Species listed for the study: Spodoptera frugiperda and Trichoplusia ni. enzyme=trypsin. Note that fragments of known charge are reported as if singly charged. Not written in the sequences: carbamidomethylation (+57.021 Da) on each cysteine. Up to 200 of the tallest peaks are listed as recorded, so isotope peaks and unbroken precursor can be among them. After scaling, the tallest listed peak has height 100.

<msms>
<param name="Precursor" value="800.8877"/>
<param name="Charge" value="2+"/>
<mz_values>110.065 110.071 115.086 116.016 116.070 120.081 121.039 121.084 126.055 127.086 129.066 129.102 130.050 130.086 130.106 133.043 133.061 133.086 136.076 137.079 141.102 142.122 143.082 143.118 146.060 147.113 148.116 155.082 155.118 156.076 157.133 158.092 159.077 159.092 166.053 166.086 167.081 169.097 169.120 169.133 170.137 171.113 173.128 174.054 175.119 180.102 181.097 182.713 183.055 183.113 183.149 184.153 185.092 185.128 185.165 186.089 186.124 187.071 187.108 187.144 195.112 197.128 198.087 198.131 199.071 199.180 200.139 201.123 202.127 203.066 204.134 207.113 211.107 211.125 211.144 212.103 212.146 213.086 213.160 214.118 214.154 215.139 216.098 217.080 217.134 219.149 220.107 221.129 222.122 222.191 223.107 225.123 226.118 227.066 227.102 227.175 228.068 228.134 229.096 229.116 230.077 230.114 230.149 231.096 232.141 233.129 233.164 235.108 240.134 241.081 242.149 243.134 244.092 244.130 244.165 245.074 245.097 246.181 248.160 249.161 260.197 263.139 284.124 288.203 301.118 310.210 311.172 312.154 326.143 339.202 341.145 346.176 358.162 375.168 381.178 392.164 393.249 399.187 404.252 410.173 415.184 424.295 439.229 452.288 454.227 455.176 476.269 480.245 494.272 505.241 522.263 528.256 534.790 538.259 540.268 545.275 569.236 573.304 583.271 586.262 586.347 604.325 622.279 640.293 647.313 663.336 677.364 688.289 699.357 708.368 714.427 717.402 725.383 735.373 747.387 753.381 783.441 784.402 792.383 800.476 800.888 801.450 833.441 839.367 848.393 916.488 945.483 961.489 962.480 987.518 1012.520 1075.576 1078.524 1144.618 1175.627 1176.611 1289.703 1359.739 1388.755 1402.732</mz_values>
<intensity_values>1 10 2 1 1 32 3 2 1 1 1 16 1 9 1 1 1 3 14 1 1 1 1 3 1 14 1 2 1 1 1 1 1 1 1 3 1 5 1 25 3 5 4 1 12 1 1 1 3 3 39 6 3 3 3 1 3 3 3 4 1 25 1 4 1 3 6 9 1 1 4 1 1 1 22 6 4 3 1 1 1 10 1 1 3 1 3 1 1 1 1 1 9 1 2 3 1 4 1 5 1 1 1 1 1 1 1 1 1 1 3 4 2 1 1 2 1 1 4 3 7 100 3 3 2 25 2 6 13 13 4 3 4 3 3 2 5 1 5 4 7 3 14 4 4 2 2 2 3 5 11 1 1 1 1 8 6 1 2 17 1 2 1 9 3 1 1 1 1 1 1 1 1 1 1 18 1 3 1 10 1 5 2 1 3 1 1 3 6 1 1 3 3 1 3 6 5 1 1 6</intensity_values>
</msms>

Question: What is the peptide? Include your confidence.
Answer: IGEDPAGIPNNLM(ox)PF
How sure: 99%

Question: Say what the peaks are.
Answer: 120.081 (F immonium); 121.084 (F immonium 13C); 143.118 (a2); 166.086 (y1); 171.113 (b2); 226.118 (internal-PAG); 242.149 (internal-AGI); 263.139 (y2); 284.124 (internal-DPA); 326.143 (internal-PNN); 339.202 (internal-PAGI); 341.145 (internal-DPAG); 346.176 (y3-CH4SO); 375.168 (internal-NLM(ox)); 392.164 (y3-H2O); 410.173 (y3); 415.184 (b4); 439.229 (internal-IPNN); 573.304 (y5-CH4SO); 583.271 (b6); 586.262 (internal-PNNLM(ox)); 622.279 (b7-H2O); 640.293 (b7); 725.383 (a8); 735.373 (b8-H2O); 753.381 (b8); 784.402 (y7-CH4SO); 792.383 (prec-NH3(2+)); 800.888 (prec(2+)); 848.393 (y7); 961.489 (y8); 1078.524 (b11)